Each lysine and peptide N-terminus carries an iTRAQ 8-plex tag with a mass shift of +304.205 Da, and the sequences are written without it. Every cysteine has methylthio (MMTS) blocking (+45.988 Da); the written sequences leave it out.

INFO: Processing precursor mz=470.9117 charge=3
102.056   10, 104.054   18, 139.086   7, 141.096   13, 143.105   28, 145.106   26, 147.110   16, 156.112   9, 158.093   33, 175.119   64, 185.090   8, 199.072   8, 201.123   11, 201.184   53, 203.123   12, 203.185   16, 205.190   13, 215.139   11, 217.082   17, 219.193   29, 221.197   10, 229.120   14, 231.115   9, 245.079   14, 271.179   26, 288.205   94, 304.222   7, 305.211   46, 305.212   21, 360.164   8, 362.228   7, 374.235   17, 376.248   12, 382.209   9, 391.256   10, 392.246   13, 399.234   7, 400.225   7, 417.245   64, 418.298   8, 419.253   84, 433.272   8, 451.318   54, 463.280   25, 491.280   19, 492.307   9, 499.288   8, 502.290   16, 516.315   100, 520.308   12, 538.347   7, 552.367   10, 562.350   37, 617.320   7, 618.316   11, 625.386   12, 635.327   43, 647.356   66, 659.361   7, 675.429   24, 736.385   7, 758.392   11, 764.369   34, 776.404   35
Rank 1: NTDEMVELR, probability 0.99
Modified residues: only the fixed ones
Calculated mass: 1409.7127 Da
Intensity explained: 60%
Bonds covered: 8 of 8
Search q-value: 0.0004
Source protein: Heterogeneous nuclear ribonucleoprotein K (HNRNPK, P61978)
Assignments:
  175.119 y1
  288.205 y2
  417.245 y3
  516.315 y4
  647.356 y5
  776.404 y6
  419.253 b1
  520.308 b2
  635.327 b3
  764.369 b4
  158.093 y1-NH3
  271.179 y2-NH3
  399.234 y3-H2O
  400.225 y3-NH3
  499.288 y4-NH3
  758.392 y6-H2O
  502.290 b2-H2O
  617.320 b3-H2O
  618.316 b3-NH3
  391.256 a1
  492.307 a2
  199.072 int TD-H2O
  201.123 int VE-CO
  203.123 int MV-CO
  217.082 int TD
  229.120 int VE
  231.115 int MV
  245.079 int DE
  102.056 immonium E
  104.054 immonium M
  305.212 whole tag

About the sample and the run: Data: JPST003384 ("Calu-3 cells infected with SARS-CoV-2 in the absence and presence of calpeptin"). The sample was prepared from Homo sapiens. Recorded for this sample: strain: Calu-3; material: cells. Proteins were subjected to digestion with trypsin. The instrument used was TripleTOF 5600.